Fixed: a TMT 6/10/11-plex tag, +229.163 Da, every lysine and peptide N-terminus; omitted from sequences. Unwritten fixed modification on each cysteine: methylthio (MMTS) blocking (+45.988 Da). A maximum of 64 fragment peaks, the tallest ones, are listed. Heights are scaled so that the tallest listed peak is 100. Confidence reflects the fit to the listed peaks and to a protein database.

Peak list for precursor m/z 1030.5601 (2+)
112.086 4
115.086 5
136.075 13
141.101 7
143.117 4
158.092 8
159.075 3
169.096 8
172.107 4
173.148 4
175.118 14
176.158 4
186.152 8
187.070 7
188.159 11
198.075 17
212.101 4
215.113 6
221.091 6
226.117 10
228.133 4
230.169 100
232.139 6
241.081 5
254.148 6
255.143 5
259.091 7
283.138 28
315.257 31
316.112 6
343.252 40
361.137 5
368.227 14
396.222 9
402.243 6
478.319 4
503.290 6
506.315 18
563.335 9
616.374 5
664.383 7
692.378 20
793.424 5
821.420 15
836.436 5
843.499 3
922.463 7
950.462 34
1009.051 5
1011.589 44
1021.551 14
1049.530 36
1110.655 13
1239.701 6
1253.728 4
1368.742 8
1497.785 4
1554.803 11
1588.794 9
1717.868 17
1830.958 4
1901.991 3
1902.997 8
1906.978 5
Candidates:
* LYGEEEVPAGGIITGIGR: 0.99
Modified residues: only the fixed ones | Chemical formula: C89[13C]4H151N22[15N]O29 | Bond coverage: 13 of 17 | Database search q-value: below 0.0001 | Protein: Methylcrotonoyl-CoA carboxylase beta chain, mitochondrial (Mccc2, Q5XIT9) | Position in protein: 108-125 | Species: Rattus norvegicus | Stretches of unproven order: P8-A9, G10-I12, G15-I16
Peak labels: Imm-R-NH3 = 112.09; Imm-Y = 136.08; internal PA-CO = 141.10; y1-NH3 = 158.09; internal TG = 159.08; internal PA = 169.10; y1 = 175.12; internal GE = 187.07; y2-NH3 = 215.11; internal YG = 221.09; internal PAG = 226.12; internal GGI = 228.13; tag ion = 230.17; y2 = 232.14; internal EE-H2O = 241.08; internal EE = 259.09; internal PAGG = 283.14; a1 = 315.26; internal GEE = 316.11; b1 = 343.25; internal PAGGI = 396.22; y4 = 402.24; a2 = 478.32; y5 = 503.29; b2 = 506.32; b3 = 563.34; y6 = 616.37; a4 = 664.38; b4 = 692.38; a5 = 793.42; b5 = 821.42; y9 = 843.50; a6 = 922.46; b6 = 950.46; y11 = 1011.59; precursor-H2O²⁺ = 1021.55; b7 = 1049.53; y12 = 1110.66; y13 = 1239.70; y14 = 1368.74; y15 = 1497.79; y16 = 1554.80; y17 = 1717.87

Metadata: The study covers Mus musculus and Rattus norvegicus. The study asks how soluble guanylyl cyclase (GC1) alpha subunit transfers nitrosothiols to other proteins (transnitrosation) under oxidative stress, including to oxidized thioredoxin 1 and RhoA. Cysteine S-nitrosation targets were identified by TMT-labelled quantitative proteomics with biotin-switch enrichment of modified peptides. The digestion used trypsin. Spectrometer: Q Exactive HF.